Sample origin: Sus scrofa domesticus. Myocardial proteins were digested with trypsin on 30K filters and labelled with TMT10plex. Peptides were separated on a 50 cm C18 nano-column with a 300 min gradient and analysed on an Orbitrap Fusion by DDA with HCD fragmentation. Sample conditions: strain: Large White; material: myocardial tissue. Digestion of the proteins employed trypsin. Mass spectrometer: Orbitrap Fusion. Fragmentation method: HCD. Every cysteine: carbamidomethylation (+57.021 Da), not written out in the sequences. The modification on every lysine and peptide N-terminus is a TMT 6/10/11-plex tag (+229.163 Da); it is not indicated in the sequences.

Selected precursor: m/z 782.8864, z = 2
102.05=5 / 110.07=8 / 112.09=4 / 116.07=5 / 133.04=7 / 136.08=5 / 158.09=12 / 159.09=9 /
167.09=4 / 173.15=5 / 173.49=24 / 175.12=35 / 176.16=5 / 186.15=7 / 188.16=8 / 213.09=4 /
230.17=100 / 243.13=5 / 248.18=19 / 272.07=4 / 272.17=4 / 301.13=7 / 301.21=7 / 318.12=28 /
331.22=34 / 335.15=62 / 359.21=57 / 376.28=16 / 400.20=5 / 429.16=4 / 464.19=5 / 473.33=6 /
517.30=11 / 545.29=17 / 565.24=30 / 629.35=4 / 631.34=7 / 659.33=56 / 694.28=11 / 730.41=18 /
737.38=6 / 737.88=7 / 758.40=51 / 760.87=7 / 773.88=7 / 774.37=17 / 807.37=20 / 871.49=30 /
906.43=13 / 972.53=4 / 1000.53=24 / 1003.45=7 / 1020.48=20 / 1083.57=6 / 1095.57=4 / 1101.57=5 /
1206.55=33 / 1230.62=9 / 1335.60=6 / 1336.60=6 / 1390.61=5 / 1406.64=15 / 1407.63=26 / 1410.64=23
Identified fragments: 175.12 is y1, 335.15 is y2, 464.19 is y3, 565.24 is y4, 694.28 is y5, 807.37 is y6, 906.43 is y7, 1020.48 is y8, 1206.55 is y9, 359.21 is b1, 545.29 is b2, 659.33 is b3, 758.40 is b4, 871.49 is b5, 1000.53 is b6, 1101.57 is b7, 1230.62 is b8, 158.09 is y1-NH3, 318.12 is y2-NH3, 1003.45 is y8-NH3, 1083.57 is b7-H2O, 331.22 is a1, 517.30 is a2, 631.34 is a3, 730.41 is a4, 972.53 is a6, 773.88 is p-H2O++, 774.37 is p-NH3++, 243.13 is LE internal, 301.13 is WN internal, 400.20 is WNV internal, 102.05 is Imm-E, 112.09 is Imm-R-NH3, 133.04 is Imm-C(cam), 159.09 is Imm-W, 230.17 is whole tag
Best candidate: EWNVLETECR, secure, 99%
Modified residues: only the fixed ones
Theoretical neutral mass: 1563.7554 Da
Precursor mass error: +1.8 ppm
Matched intensity: 76%
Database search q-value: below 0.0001
Order taken from the database: none